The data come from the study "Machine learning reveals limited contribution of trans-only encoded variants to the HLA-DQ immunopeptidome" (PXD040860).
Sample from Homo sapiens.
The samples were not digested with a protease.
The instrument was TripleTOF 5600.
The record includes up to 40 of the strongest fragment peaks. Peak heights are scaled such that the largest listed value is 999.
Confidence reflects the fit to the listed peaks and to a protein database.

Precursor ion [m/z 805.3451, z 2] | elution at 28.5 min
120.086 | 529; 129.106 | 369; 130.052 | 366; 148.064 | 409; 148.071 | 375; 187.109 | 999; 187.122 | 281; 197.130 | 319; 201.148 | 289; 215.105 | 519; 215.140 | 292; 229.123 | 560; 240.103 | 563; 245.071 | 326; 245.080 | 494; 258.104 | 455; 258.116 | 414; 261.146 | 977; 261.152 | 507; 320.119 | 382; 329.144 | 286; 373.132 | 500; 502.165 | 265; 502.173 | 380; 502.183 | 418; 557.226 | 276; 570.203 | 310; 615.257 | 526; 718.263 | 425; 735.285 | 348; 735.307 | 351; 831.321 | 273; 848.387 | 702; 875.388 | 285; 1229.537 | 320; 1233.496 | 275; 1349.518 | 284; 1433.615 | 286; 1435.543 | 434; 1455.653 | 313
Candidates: {"DVNSDGFLDEQELE": 0.90}
Mods: none
Chemical formula: C67H100N16O30
Calculated mass: 1608.6791 Da
Matched intensity: 29%
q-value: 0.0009
Protein: Nucleobindin-2 (NUCB2, P80303)
Position in protein: 254-267
Species: Homo sapiens
Observed mass: 1608.676 Da
What each peak is:
130.052,y1-H2O
187.109,a2
215.105,b2
261.146,y2
329.144,b3
718.263,b7-NH3
735.285,b7
848.387,b8
875.388,y7